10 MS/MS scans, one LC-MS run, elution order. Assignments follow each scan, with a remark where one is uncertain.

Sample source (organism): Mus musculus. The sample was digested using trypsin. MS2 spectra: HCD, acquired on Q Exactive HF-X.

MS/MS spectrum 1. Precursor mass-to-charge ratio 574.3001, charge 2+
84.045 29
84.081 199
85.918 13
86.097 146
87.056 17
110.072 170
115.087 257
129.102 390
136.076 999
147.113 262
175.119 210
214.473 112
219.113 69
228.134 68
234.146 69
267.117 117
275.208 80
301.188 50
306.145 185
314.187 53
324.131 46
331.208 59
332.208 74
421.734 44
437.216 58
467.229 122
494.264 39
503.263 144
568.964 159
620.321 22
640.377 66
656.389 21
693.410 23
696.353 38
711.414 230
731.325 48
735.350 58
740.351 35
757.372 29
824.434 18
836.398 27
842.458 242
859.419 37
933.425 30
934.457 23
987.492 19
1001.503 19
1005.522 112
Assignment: AAYMADHLKK (0.99)
Calculated mass: 1146.5856 Da; Precursor error: +0.1 ppm; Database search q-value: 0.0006; Stretches of unproven order: D6-L8
Peak identities:
84.045 29 unassigned
84.081 199 imm. K-17
85.918 13 unassigned
86.097 146 imm. L/I
87.056 17 unassigned
110.072 170 imm. H
115.087 257 a2
129.102 390 y1-18
136.076 999 imm. Y
147.113 262 y1
175.119 210 unassigned
214.473 112 unassigned
219.113 69 unassigned
228.134 68 unassigned
234.146 69 unassigned
267.117 117 unassigned
275.208 80 y2
301.188 50 unassigned
306.145 185 b3
314.187 53 unassigned
324.131 46 internal-ADH
331.208 59 unassigned
332.208 74 unassigned
421.734 44 y7^2
437.216 58 internal-ADHL
467.229 122 unassigned
494.264 39 unassigned
503.263 144 y8^2
568.964 159 unassigned
620.321 22 unassigned
640.377 66 y5
656.389 21 unassigned
693.410 23 y6-18
696.353 38 unassigned
711.414 230 y6
731.325 48 unassigned
735.350 58 unassigned
740.351 35 unassigned
757.372 29 unassigned
824.434 18 unassigned
836.398 27 unassigned
842.458 242 y7
859.419 37 unassigned
933.425 30 unassigned
934.457 23 unassigned
987.492 19 unassigned
1001.503 19 unassigned
1005.522 112 y8

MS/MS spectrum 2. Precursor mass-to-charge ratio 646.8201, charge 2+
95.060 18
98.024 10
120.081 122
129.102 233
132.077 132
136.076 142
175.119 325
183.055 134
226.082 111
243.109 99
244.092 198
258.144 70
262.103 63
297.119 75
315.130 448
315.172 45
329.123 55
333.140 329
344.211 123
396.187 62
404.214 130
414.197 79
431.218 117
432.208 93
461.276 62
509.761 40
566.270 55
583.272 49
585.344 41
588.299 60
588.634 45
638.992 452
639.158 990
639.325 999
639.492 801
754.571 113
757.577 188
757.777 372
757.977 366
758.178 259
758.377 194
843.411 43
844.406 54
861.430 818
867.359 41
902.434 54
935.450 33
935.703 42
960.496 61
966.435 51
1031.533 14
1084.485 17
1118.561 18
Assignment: SSSAVPSSESLNK (0.90)
Calculated mass: 1291.6256 Da; Precursor error: +0.1 ppm; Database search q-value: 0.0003; Stretches of unproven order: P6-E9, S10-K13
Peak identities:
95.060 18 unassigned
98.024 10 unassigned
120.081 122 unassigned
129.102 233 y1-18
132.077 132 unassigned
136.076 142 unassigned
175.119 325 unassigned
183.055 134 unassigned
226.082 111 unassigned
243.109 99 unassigned
244.092 198 b3-18
258.144 70 internal-SAV
262.103 63 b3
297.119 75 unassigned
315.130 448 b4-18
315.172 45 unassigned
329.123 55 unassigned
333.140 329 b4
344.211 123 unassigned
396.187 62 unassigned
404.214 130 a5
414.197 79 b5-18
431.218 117 y8^2
432.208 93 b5
461.276 62 y4
509.761 40 unassigned
566.270 55 unassigned
583.272 49 unassigned
585.344 41 unassigned
588.299 60 unassigned
588.634 45 unassigned
638.992 452 unassigned
639.158 990 unassigned
639.325 999 unassigned
639.492 801 unassigned
754.571 113 unassigned
757.577 188 unassigned
757.777 372 unassigned
757.977 366 unassigned
758.178 259 unassigned
758.377 194 unassigned
843.411 43 y8-18
844.406 54 y8-17
861.430 818 y8
867.359 41 unassigned
902.434 54 unassigned
935.450 33 unassigned
935.703 42 unassigned
960.496 61 y9
966.435 51 unassigned
1031.533 14 y10
1084.485 17 unassigned
1118.561 18 y11

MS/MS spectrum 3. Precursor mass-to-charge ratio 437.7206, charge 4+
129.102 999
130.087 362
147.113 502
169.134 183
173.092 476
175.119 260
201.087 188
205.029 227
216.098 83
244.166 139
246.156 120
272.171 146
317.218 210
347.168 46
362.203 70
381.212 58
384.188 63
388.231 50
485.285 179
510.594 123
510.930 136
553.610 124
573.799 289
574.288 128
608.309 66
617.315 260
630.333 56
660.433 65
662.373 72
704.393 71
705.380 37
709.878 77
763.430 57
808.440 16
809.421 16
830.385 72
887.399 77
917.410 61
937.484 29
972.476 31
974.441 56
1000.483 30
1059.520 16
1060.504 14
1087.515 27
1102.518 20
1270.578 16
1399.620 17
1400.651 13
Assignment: AEEGKSPFRDAAGDGIK (0.90)
Calculated mass: 1746.8537 Da; Precursor error: -0.2 ppm; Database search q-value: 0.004; Stretches of unproven order: A1-E2, G4-K5, P7-D14, G15-I16
Peak identities:
129.102 999 y1-18
130.087 362 y1-17
147.113 502 y1
169.134 183 unassigned
173.092 476 a2
175.119 260 unassigned
201.087 188 b2
205.029 227 unassigned
216.098 83 unassigned
244.166 139 unassigned
246.156 120 unassigned
272.171 146 unassigned
317.218 210 y3
347.168 46 unassigned
362.203 70 unassigned
381.212 58 unassigned
384.188 63 unassigned
388.231 50 unassigned
485.285 179 unassigned
510.594 123 unassigned
510.930 136 unassigned
553.610 124 unassigned
573.799 289 y11^2
574.288 128 unassigned
608.309 66 y12-18^2
617.315 260 y12^2
630.333 56 unassigned
660.433 65 unassigned
662.373 72 unassigned
704.393 71 unassigned
705.380 37 unassigned
709.878 77 y14^2
763.430 57 unassigned
808.440 16 unassigned
809.421 16 unassigned
830.385 72 unassigned
887.399 77 unassigned
917.410 61 unassigned
937.484 29 unassigned
972.476 31 unassigned
974.441 56 unassigned
1000.483 30 unassigned
1059.520 16 unassigned
1060.504 14 unassigned
1087.515 27 unassigned
1102.518 20 unassigned
1270.578 16 unassigned
1399.620 17 unassigned
1400.651 13 unassigned

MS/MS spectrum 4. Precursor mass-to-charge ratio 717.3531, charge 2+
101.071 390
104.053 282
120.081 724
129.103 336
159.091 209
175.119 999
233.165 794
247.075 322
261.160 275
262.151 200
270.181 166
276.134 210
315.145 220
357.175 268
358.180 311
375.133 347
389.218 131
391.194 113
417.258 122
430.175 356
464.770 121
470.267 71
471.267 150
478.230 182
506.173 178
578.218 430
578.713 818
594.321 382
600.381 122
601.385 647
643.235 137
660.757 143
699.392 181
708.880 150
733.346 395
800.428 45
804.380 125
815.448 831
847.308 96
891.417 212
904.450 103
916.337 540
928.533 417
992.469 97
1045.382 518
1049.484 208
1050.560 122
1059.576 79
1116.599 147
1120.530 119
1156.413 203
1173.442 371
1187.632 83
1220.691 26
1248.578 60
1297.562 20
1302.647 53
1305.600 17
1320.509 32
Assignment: MDAGMIGNQVNRK (0.99)
Calculated mass: 1432.6915 Da; Precursor error: +0.1 ppm; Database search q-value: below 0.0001; Stretches of unproven order: G7-V10, N11-K13
Peak identities:
101.071 390 imm. Q
104.053 282 imm. M
120.081 724 unassigned
129.103 336 y1-18
159.091 209 unassigned
175.119 999 unassigned
233.165 794 unassigned
247.075 322 b2
261.160 275 unassigned
262.151 200 unassigned
270.181 166 unassigned
276.134 210 unassigned
315.145 220 unassigned
357.175 268 unassigned
358.180 311 unassigned
375.133 347 b4
389.218 131 unassigned
391.194 113 unassigned
417.258 122 y3
430.175 356 unassigned
464.770 121 y8^2
470.267 71 unassigned
471.267 150 unassigned
478.230 182 unassigned
506.173 178 b5
578.218 430 unassigned
578.713 818 unassigned
594.321 382 y11^2
600.381 122 unassigned
601.385 647 unassigned
643.235 137 unassigned
660.757 143 unassigned
699.392 181 unassigned
708.880 150 unassigned
733.346 395 unassigned
800.428 45 unassigned
804.380 125 unassigned
815.448 831 y7
847.308 96 unassigned
891.417 212 unassigned
904.450 103 unassigned
916.337 540 unassigned
928.533 417 y8
992.469 97 unassigned
1045.382 518 unassigned
1049.484 208 unassigned
1050.560 122 unassigned
1059.576 79 y9
1116.599 147 y10
1120.530 119 unassigned
1156.413 203 unassigned
1173.442 371 unassigned
1187.632 83 y11
1220.691 26 unassigned
1248.578 60 unassigned
1297.562 20 unassigned
1302.647 53 y12
1305.600 17 unassigned
1320.509 32 unassigned
Another precursor seems to contribute: WGAAGTSAPTASDSR/2 at m/z 717.83, with y1 175.119, y2 262.151, b3 315.145, y7 733.346, y8 804.380, y9 891.417, y10 992.469, y11 1049.484, y12 1120.530, y14 1248.578

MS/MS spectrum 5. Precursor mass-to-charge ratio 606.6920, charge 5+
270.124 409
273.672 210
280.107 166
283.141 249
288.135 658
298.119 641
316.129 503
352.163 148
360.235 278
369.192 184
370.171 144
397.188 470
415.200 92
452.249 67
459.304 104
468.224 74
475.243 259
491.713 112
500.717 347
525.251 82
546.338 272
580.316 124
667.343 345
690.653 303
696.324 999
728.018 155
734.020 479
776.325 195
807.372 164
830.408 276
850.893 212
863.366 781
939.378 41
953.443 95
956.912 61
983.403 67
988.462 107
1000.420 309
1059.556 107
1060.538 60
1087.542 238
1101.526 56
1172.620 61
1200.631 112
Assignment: SPIPGQSYLGTERPSSVSSVHSEGDYHR (0.90)
Calculated mass: 3028.4275 Da; Precursor error: -1.3 ppm; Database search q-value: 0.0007; Stretches of unproven order: S1-G5, G10-V20, S22-D25, Y26-R28
Peak identities:
270.124 409 unassigned
273.672 210 unassigned
280.107 166 unassigned
283.141 249 internal-PGQ
288.135 658 unassigned
298.119 641 unassigned
316.129 503 unassigned
352.163 148 unassigned
360.235 278 unassigned
369.192 184 unassigned
370.171 144 internal-PGQS
397.188 470 unassigned
415.200 92 unassigned
452.249 67 b5
459.304 104 unassigned
468.224 74 unassigned
475.243 259 y3
491.713 112 y8-18^2
500.717 347 y8^2
525.251 82 unassigned
546.338 272 unassigned
580.316 124 b6
667.343 345 b7
690.653 303 unassigned
696.324 999 y19^3
728.018 155 unassigned
734.020 479 y20^3
776.325 195 unassigned
807.372 164 unassigned
830.408 276 b8
850.893 212 unassigned
863.366 781 y7
939.378 41 unassigned
953.443 95 unassigned
956.912 61 unassigned
983.403 67 y8-17
988.462 107 unassigned
1000.420 309 y8
1059.556 107 unassigned
1060.538 60 unassigned
1087.542 238 unassigned
1101.526 56 unassigned
1172.620 61 unassigned
1200.631 112 unassigned

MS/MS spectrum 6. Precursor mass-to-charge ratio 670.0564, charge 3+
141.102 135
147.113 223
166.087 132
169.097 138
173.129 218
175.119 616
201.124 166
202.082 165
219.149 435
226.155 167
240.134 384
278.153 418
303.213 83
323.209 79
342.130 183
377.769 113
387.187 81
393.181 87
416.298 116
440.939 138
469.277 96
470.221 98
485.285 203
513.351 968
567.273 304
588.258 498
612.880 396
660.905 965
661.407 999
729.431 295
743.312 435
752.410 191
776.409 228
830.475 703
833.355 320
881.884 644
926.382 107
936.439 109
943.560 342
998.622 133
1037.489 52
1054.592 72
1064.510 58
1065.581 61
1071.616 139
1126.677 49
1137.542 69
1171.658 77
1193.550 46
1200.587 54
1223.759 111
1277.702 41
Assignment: VKNKAPAEVQITAEQLLR (0.90)
Calculated mass: 2007.1477 Da; Precursor error: -0.2 ppm; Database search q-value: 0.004; Stretches of unproven order: V1-V9, A13-L17
Peak identities:
141.102 135 unassigned
147.113 223 unassigned
166.087 132 unassigned
169.097 138 unassigned
173.129 218 unassigned
175.119 616 y1
201.124 166 unassigned
202.082 165 unassigned
219.149 435 unassigned
226.155 167 unassigned
240.134 384 unassigned
278.153 418 unassigned
303.213 83 unassigned
323.209 79 unassigned
342.130 183 unassigned
377.769 113 unassigned
387.187 81 unassigned
393.181 87 unassigned
416.298 116 unassigned
440.939 138 unassigned
469.277 96 b9^2
470.221 98 unassigned
485.285 203 unassigned
513.351 968 unassigned
567.273 304 unassigned
588.258 498 unassigned
612.880 396 unassigned
660.905 965 unassigned
661.407 999 unassigned
729.431 295 y6
743.312 435 unassigned
752.410 191 unassigned
776.409 228 unassigned
830.475 703 y7
833.355 320 unassigned
881.884 644 unassigned
926.382 107 unassigned
936.439 109 unassigned
943.560 342 y8
998.622 133 unassigned
1037.489 52 unassigned
1054.592 72 y9-17
1064.510 58 unassigned
1065.581 61 unassigned
1071.616 139 y9
1126.677 49 unassigned
1137.542 69 unassigned
1171.658 77 unassigned
1193.550 46 unassigned
1200.587 54 unassigned
1223.759 111 unassigned
1277.702 41 unassigned

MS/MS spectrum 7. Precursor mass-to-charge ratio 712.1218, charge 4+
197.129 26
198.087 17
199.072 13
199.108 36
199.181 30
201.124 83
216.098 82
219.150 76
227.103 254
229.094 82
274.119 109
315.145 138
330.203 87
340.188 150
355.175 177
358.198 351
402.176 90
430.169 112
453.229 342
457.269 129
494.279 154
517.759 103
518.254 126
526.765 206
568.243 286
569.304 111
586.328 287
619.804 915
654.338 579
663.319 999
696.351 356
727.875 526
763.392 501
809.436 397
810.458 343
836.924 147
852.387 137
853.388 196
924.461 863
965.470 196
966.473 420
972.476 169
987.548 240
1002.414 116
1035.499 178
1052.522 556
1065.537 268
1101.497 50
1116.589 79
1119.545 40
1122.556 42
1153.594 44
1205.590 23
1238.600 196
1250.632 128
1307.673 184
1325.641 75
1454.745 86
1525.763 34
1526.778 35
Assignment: IANTSVIFVNNFAFGPEVDHQLKER (0.90)
Calculated mass: 2844.4559 Da; Precursor error: +0.8 ppm; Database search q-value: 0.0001; Stretches of unproven order: I1-V6, I7-N11, E17-D19, H20-R25
Peak identities:
197.129 26 unassigned
198.087 17 unassigned
199.072 13 unassigned
199.108 36 unassigned
199.181 30 unassigned
201.124 83 unassigned
216.098 82 unassigned
219.150 76 unassigned
227.103 254 unassigned
229.094 82 unassigned
274.119 109 unassigned
315.145 138 unassigned
330.203 87 unassigned
340.188 150 unassigned
355.175 177 unassigned
358.198 351 unassigned
402.176 90 unassigned
430.169 112 unassigned
453.229 342 unassigned
457.269 129 unassigned
494.279 154 unassigned
517.759 103 unassigned
518.254 126 unassigned
526.765 206 unassigned
568.243 286 unassigned
569.304 111 unassigned
586.328 287 b6
619.804 915 unassigned
654.338 579 y11^2
663.319 999 unassigned
696.351 356 unassigned
727.875 526 y12^2
763.392 501 y13^2
809.436 397 unassigned
810.458 343 y6
836.924 147 y14^2
852.387 137 unassigned
853.388 196 unassigned
924.461 863 unassigned
965.470 196 unassigned
966.473 420 unassigned
972.476 169 unassigned
987.548 240 unassigned
1002.414 116 unassigned
1035.499 178 unassigned
1052.522 556 unassigned
1065.537 268 y18-17^2
1101.497 50 unassigned
1116.589 79 unassigned
1119.545 40 unassigned
1122.556 42 unassigned
1153.594 44 y9
1205.590 23 unassigned
1238.600 196 unassigned
1250.632 128 y10
1307.673 184 y11
1325.641 75 unassigned
1454.745 86 y12
1525.763 34 y13
1526.778 35 y13+i
Another precursor seems to contribute: VSWQDLKDFMR/2 at m/z 712.85, with y3 453.229, y5 696.351, y6 809.436, y7 924.461, b8 972.476, y8 1052.522, b9 1119.545, y9 1238.600

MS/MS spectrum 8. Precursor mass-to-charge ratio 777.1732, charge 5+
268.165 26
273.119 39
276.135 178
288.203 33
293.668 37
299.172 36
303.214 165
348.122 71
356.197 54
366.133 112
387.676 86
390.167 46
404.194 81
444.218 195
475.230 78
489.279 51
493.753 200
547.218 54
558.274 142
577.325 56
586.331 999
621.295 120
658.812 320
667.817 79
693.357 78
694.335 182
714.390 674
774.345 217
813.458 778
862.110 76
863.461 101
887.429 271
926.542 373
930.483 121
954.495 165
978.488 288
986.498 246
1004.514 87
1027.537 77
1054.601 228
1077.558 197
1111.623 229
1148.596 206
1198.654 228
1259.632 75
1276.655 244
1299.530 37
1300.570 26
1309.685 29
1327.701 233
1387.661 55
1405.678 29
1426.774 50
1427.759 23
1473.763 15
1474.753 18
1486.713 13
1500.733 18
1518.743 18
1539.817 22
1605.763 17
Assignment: GQFGDSGFNPYEPAVDFFSGDIMIHPVTNRPADKR (0.60) / none of these (0.40)
Peak identities:
268.165 26 unassigned
273.119 39 unassigned
276.135 178 unassigned
288.203 33 unassigned
293.668 37 y5^2
299.172 36 unassigned
303.214 165 y2
348.122 71 unassigned
356.197 54 unassigned
366.133 112 unassigned
387.676 86 unassigned
390.167 46 unassigned
404.194 81 unassigned
444.218 195 unassigned
475.230 78 unassigned
489.279 51 y4
493.753 200 unassigned
547.218 54 unassigned
558.274 142 unassigned
577.325 56 y10^2
586.331 999 y5
621.295 120 unassigned
658.812 320 unassigned
667.817 79 unassigned
693.357 78 unassigned
694.335 182 unassigned
714.390 674 unassigned
774.345 217 unassigned
813.458 778 unassigned
862.110 76 unassigned
863.461 101 unassigned
887.429 271 unassigned
926.542 373 unassigned
930.483 121 unassigned
954.495 165 unassigned
978.488 288 unassigned
986.498 246 unassigned
1004.514 87 unassigned
1027.537 77 y18^2
1054.601 228 unassigned
1077.558 197 unassigned
1111.623 229 unassigned
1148.596 206 unassigned
1198.654 228 unassigned
1259.632 75 unassigned
1276.655 244 unassigned
1299.530 37 b12
1300.570 26 unassigned
1309.685 29 unassigned
1327.701 233 unassigned
1387.661 55 unassigned
1405.678 29 unassigned
1426.774 50 unassigned
1427.759 23 unassigned
1473.763 15 unassigned
1474.753 18 unassigned
1486.713 13 unassigned
1500.733 18 unassigned
1518.743 18 unassigned
1539.817 22 unassigned
1605.763 17 unassigned

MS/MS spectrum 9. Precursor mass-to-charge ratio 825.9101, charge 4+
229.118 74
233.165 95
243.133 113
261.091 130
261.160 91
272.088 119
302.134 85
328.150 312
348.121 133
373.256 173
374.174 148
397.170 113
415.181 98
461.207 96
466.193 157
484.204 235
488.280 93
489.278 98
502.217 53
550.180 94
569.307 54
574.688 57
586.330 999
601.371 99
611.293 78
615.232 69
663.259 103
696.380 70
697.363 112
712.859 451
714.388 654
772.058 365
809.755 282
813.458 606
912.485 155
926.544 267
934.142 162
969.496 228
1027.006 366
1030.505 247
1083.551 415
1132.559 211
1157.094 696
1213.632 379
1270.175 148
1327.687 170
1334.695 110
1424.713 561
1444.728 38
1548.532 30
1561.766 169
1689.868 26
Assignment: (+42.01)-AVDSSMELLFLDTFKHPSAEQSSHIDVVR (0.99)
Calculated mass: 3299.6132 Da; Precursor error: -0.6 ppm; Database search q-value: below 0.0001; Stretches of unproven order: A1-D3, T13-F14, P17-Q21, S22-H24, V27-R29
Peak identities:
229.118 74 internal-LD
233.165 95 internal-LF-28
243.133 113 internal-EL
261.091 130 internal-ME
261.160 91 internal-LF
272.088 119 unassigned
302.134 85 internal-VDS
328.150 312 b3
348.121 133 internal-SME
373.256 173 y3
374.174 148 internal-MEL
397.170 113 b4-18
415.181 98 b4
461.207 96 internal-SMEL
466.193 157 unassigned
484.204 235 b5-18
488.280 93 y4
489.278 98 unassigned
502.217 53 b5
550.180 94 unassigned
569.307 54 unassigned
574.688 57 unassigned
586.330 999 unassigned
601.371 99 y5
611.293 78 unassigned
615.232 69 b6-18
663.259 103 unassigned
696.380 70 unassigned
697.363 112 unassigned
712.859 451 y13^2
714.388 654 unassigned
772.058 365 unassigned
809.755 282 unassigned
813.458 606 unassigned
912.485 155 y8
926.544 267 unassigned
934.142 162 unassigned
969.496 228 y17^2
1027.006 366 y18^2
1030.505 247 unassigned
1083.551 415 y19^2
1132.559 211 unassigned
1157.094 696 y20^2
1213.632 379 y21^2
1270.175 148 y22^2
1327.687 170 unassigned
1334.695 110 y23^2
1424.713 561 y13
1444.728 38 unassigned
1548.532 30 unassigned
1561.766 169 y14
1689.868 26 y15

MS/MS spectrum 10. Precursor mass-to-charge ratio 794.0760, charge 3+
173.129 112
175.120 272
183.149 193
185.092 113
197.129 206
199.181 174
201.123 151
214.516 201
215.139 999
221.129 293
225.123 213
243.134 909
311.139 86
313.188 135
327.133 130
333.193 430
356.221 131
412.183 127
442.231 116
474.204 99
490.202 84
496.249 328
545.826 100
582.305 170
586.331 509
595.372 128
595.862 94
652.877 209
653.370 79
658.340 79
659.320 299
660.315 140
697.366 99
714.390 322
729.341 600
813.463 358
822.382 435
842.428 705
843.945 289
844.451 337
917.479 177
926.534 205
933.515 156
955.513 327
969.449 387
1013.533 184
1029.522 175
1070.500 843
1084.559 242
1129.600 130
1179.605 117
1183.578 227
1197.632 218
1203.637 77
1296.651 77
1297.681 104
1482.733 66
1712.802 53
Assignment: ELLPSKETGELITFYYYWK (0.99)
Calculated mass: 2379.2039 Da; Precursor error: +1.0 ppm; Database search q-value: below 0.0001; Stretches of unproven order: E1-L2, P4-K6, E7-T8, W18-K19
Peak identities:
173.129 112 unassigned
175.120 272 unassigned
183.149 193 unassigned
185.092 113 internal-PS
197.129 206 unassigned
199.181 174 unassigned
201.123 151 unassigned
214.516 201 unassigned
215.139 999 a2
221.129 293 unassigned
225.123 213 b2-18
243.134 909 b2
311.139 86 internal-FY
313.188 135 internal-PSK
327.133 130 internal-YY
333.193 430 y2
356.221 131 b3
412.183 127 unassigned
442.231 116 internal-PSKE
474.204 99 internal-FYY
490.202 84 internal-YYY
496.249 328 y3
545.826 100 unassigned
582.305 170 unassigned
586.331 509 unassigned
595.372 128 unassigned
595.862 94 unassigned
652.877 209 unassigned
653.370 79 unassigned
658.340 79 unassigned
659.320 299 y4
660.315 140 unassigned
697.366 99 unassigned
714.390 322 unassigned
729.341 600 unassigned
813.463 358 unassigned
822.382 435 y5
842.428 705 unassigned
843.945 289 unassigned
844.451 337 unassigned
917.479 177 unassigned
926.534 205 unassigned
933.515 156 unassigned
955.513 327 b9
969.449 387 y6
1013.533 184 unassigned
1029.522 175 unassigned
1070.500 843 y7
1084.559 242 b10
1129.600 130 unassigned
1179.605 117 unassigned
1183.578 227 y8
1197.632 218 b11
1203.637 77 unassigned
1296.651 77 y9
1297.681 104 unassigned
1482.733 66 y11
1712.802 53 y13